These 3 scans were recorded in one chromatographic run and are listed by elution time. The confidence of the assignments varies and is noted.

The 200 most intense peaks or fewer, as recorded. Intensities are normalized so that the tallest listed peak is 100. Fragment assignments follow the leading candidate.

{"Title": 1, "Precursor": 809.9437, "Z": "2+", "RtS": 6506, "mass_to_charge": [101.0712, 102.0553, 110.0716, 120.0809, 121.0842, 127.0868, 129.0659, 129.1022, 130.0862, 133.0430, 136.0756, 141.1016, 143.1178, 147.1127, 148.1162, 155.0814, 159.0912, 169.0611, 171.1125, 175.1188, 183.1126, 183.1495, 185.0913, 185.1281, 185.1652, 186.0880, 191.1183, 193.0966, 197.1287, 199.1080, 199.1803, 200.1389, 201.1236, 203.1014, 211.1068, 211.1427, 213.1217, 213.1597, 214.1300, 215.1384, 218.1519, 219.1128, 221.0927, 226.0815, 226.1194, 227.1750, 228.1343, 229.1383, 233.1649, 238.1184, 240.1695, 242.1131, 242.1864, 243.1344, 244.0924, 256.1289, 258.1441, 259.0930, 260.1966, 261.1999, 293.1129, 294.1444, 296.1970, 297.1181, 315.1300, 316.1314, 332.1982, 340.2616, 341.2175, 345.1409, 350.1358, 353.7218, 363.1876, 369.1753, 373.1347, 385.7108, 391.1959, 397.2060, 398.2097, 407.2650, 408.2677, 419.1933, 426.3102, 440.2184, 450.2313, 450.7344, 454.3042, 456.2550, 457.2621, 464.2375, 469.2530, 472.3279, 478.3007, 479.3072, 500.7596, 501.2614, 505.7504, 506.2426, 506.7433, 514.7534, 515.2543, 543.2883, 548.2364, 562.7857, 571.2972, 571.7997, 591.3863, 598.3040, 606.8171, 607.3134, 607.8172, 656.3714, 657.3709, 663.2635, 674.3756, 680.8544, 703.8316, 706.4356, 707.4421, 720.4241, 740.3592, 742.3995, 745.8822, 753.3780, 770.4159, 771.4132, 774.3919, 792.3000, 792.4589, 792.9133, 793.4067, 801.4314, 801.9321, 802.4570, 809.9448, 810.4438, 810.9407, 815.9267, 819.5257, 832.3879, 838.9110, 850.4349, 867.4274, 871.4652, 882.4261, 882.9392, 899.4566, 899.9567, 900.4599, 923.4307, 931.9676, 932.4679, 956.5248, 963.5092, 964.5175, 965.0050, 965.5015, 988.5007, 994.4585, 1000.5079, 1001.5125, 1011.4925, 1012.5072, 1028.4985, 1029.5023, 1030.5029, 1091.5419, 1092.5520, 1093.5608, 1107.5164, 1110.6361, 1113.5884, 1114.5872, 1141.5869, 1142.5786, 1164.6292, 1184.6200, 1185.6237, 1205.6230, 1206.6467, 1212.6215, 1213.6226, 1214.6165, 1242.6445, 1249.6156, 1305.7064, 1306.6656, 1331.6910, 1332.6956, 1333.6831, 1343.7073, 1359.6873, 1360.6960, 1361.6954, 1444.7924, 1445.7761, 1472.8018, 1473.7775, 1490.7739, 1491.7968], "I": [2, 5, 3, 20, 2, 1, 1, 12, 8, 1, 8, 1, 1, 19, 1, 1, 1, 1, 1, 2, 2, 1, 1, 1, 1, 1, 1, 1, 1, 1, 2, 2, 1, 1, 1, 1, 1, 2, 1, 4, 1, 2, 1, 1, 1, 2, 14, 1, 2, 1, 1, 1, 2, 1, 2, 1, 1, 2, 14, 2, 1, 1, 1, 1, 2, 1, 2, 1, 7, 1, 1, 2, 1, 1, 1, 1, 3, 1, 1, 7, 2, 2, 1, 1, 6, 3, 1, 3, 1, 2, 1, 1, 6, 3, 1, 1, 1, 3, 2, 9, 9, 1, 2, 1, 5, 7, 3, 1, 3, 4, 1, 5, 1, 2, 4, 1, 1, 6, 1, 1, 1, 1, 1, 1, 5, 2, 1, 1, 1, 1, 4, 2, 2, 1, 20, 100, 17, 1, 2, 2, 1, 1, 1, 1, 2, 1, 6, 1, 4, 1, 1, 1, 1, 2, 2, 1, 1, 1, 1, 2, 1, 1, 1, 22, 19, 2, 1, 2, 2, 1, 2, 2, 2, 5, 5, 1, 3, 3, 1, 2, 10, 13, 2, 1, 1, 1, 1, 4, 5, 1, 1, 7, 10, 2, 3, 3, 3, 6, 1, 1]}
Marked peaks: 147.11 is y1 +K | 260.20 is y2 +L | 407.27 is y3 +F | 478.30 is y4 +A | 591.39 is y5 +I | 720.42 is y6 +E | 963.51 is y8 +NE | 456.26 is b3 +RIE(cam) | 543.29 is b4 +S | 656.37 is b5 +L | 770.42 is b6 +N | 385.71 is b6++ | 899.46 is b7 +E | 450.23 is b7++ | 1028.50 is b8 +E | 514.75 is b8++ | 1141.59 is b9 +I | 571.30 is b9++ | 1212.62 is b10 +A | 606.82 is b10++ | 1359.69 is b11 +F | 129.10 is y1-H2O | 130.09 is y1-NH3 | 242.19 is y2-H2O | 1331.69 is y11-H2O | 882.43 is b7-NH3 | 505.75 is b8-H2O++ | 506.24 is b8-NH3++ | 562.79 is b9-NH3++ | 598.30 is b10-NH3++ | 871.47 is a7 | 1000.51 is a8 | 1113.59 is a9 | 1184.62 is a10 | 801.43 is parent-NH3++ | 809.94 is parent++ | 183.11 is int SL-H2O | 185.13 is int IA | 191.12 is int AF-CO | 200.14 is int LN-CO | 201.12 is int SL | 215.14 is int EI-CO | 219.11 is int AF | 226.08 is int NE-H2O | 228.13 is int LN | 243.13 is int EI | 244.09 is int NE | 259.09 is int EE | 332.20 is int IAF | 373.13 is int NEE | 102.06 is immonium E | 120.08 is immonium F | 121.08 is immonium F iso1 | 148.12 is y1 iso1 | 229.14 is int LN iso1 | 261.20 is y2 iso1 | 408.27 is y3 iso1 | 450.73 is b7++ iso1 | 457.26 is b3 iso1 | 479.31 is y4 iso1 | 506.74 is b8-NH3++ iso1 | 515.25 is b8++ iso1 | 571.80 is b9++ iso1 | 607.31 is b10++ iso1 | 607.82 is b10++ iso2 | 657.37 is b5 iso1 | 771.41 is b6 iso1 | 801.93 is parent-NH3++ iso1 | 900.46 is b7 iso1 | 964.52 is y8 iso1 | 1001.51 is a8 iso1 | 1029.50 is b8 iso1 | 1030.50 is b8 iso2 | 1114.59 is a9 iso1 | 1185.62 is a10 iso1 | 1213.62 is b10 iso1 | 1214.62 is b10 iso2 | 1332.70 is y11-H2O iso1 | 1360.70 is b11 iso1 | 1361.70 is b11 iso2
Putative IDs:
- RIE(cam)SLNEEIAFLK	likely
- (cam)-RIESLNEEIAFLK	unlikely
The fragments leave the site open.

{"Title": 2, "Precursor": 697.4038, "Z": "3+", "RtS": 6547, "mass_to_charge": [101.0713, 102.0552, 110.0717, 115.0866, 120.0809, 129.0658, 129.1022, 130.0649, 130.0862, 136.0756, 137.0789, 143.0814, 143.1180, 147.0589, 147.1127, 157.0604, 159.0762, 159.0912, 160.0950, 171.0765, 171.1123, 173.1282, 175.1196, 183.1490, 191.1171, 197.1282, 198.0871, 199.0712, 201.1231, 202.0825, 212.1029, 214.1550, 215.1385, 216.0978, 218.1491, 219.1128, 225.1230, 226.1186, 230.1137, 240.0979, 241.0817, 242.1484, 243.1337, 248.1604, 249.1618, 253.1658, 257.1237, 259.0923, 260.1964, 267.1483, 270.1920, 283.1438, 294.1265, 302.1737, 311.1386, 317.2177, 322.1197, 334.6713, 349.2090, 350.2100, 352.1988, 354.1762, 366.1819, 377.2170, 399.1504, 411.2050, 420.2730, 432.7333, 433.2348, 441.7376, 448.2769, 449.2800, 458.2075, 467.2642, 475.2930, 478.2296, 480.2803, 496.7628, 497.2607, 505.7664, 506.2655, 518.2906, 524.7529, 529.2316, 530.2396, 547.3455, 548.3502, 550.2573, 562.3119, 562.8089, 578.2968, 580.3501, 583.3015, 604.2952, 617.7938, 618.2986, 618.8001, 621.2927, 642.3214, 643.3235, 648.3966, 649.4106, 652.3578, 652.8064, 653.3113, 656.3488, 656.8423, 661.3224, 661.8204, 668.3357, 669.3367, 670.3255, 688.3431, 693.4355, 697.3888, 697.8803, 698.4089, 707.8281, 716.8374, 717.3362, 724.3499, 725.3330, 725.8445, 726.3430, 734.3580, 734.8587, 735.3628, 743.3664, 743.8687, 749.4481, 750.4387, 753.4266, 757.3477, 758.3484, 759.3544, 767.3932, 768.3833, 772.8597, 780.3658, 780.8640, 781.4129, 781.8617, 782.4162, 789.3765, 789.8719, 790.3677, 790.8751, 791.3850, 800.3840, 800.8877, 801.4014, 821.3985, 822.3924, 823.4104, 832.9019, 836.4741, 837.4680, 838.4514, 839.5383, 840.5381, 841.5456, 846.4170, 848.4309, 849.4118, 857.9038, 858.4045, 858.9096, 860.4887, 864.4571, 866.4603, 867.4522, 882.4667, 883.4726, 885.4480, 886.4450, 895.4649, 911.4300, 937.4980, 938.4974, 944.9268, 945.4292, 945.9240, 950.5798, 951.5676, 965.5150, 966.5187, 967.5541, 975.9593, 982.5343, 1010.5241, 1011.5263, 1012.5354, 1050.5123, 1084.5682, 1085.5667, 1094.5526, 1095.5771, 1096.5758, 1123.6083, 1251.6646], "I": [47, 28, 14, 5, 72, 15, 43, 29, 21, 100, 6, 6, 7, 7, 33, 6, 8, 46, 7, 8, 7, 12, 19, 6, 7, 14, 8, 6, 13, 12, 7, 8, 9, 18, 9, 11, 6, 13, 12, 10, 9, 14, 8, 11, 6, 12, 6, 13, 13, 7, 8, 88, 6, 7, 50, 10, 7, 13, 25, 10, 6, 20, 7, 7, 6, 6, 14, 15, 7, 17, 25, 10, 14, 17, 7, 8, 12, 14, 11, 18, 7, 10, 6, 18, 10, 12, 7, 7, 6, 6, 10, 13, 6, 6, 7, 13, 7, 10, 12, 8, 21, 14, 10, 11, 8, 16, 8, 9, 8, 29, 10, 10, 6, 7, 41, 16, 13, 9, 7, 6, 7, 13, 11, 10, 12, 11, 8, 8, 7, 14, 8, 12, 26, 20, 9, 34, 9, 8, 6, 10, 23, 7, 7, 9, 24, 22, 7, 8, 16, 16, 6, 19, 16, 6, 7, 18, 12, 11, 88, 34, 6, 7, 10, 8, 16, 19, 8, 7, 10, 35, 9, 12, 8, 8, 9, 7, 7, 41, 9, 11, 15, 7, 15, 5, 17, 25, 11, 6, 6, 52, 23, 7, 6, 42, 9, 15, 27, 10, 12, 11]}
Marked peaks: 147.11 is y1 +K | 260.20 is y2 +L | 839.54 is y7 | 420.27 is y7++ | 270.19 is b2 +LR | 668.34 is b5 +PED(cam) | 334.67 is b5++ | 781.41 is b6 +I | 882.47 is b7 +T | 441.74 is b7++ | 1010.52 is b8 +Q | 505.77 is b8++ | 1123.61 is b9 +I | 562.31 is b9++ | 1251.66 is b10 +Q | 129.10 is y1-H2O | 130.09 is y1-NH3 | 253.17 is b2-NH3 | 175.12 is b3-H2O++ | 864.46 is b7-H2O | 432.73 is b7-H2O++ | 496.76 is b8-H2O++ | 753.43 is a6 | 982.53 is a8 | 354.18 is int QPQ | 399.15 is int PED(cam) | 467.26 is int QIQP | 101.07 is immonium Q | 102.06 is immonium E | 433.23 is b7-H2O++ iso1 | 497.26 is b8-H2O++ iso1 | 506.27 is b8++ iso1 | 562.81 is b9++ iso1 | 669.34 is b5 iso1 | 782.42 is b6 iso1 | 840.54 is y7 iso1 | 841.55 is y7 iso2 | 883.47 is b7 iso1 | 1011.53 is b8 iso1 | 1012.54 is b8 iso2
Putative IDs:
- LRPED(cam)ITQIQPQQLLLK	unlikely
- LRPE(cam)DITQIQPQQLLLK	unlikely
The fragments leave the site open.

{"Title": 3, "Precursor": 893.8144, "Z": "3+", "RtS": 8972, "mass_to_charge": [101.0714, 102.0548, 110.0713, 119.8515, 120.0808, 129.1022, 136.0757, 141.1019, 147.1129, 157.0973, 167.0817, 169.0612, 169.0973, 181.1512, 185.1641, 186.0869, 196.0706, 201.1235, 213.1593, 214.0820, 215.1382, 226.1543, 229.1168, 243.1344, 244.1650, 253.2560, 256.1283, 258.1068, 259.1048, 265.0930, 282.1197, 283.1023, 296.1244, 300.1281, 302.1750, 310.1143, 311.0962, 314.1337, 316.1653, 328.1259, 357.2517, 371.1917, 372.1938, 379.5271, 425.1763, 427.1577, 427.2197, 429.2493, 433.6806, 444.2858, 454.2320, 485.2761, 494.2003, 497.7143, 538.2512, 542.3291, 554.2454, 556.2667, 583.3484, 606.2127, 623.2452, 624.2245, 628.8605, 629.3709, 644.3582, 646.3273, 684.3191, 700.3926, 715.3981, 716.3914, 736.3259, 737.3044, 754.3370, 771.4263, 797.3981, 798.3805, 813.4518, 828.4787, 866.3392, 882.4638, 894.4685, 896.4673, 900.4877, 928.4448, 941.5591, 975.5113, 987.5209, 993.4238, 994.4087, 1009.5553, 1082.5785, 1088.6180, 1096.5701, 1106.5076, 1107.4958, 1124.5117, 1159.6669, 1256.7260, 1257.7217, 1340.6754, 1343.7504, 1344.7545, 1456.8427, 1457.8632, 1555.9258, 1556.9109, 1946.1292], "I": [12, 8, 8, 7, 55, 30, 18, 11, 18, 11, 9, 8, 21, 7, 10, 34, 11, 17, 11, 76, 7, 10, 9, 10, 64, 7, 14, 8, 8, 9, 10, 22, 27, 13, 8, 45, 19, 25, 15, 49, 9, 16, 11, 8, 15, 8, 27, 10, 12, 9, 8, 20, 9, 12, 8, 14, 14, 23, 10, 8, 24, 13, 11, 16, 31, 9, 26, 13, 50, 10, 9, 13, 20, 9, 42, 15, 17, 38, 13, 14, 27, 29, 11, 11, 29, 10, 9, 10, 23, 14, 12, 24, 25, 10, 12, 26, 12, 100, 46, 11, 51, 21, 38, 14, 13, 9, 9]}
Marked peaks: 147.11 is y1 +K | 244.17 is y2 +P | 357.25 is y3 +L | 444.29 is y4 +S | 644.36 is y6 +AE | 715.40 is y7 +A | 828.48 is y8 +L | 941.56 is y9 +I | 1088.62 is y10 +F | 1159.67 is y11 +A | 1256.73 is y12 +P | 628.86 is y12++ | 1343.75 is y13 +S | 1456.84 is y14 +L | 1555.93 is y15 +V | 214.08 is b2 +(fo)-NA | 328.13 is b3 +N | 425.18 is b4 +P | 754.34 is b7 +SEL | 1124.51 is b10 +EQI | 129.10 is y1-H2O | 226.15 is y2-H2O | 196.07 is b2-H2O | 310.11 is b3-H2O | 311.10 is b3-NH3 | 494.20 is b5-H2O | 623.25 is b6-H2O | 624.22 is b6-NH3 | 736.33 is b7-H2O | 737.30 is b7-NH3 | 866.34 is b8-NH3 | 993.42 is b9-H2O | 994.41 is b9-NH3 | 1106.51 is b10-H2O | 1107.50 is b10-NH3 | 186.09 is a2 | 300.13 is a3 | 141.10 is int PA-CO | 169.10 is int PA | 185.16 is int IV-CO | 201.12 is int LS | 213.16 is int IV | 215.14 is int EL-CO | 243.13 is int EL | 256.13 is int SPA | 258.11 is int EQ | 296.12 is int PSE-H2O | 314.13 is int PSE | 316.17 is int PAF | 371.19 is int LEQ | 427.22 is int PSEL | 429.25 is int PAFI | 542.33 is int PAFIL | 684.32 is int PSELEQ | 101.07 is immonium Q | 102.05 is immonium E | 120.08 is immonium F | 1257.72 is y12 iso1 | 1344.75 is y13 iso1
Putative IDs:
- (fo)-NANPSELEQIVLSPAFILAAESLPK	unlikely
- NANPS(fo)ELEQIVLSPAFILAAESLPK	unlikely
The fragments leave the site open.

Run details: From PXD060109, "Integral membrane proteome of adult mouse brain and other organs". Material from Mus musculus was analysed. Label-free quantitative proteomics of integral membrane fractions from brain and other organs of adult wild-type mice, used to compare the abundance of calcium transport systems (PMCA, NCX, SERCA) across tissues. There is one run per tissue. Proteins were cut into peptides with trypsin.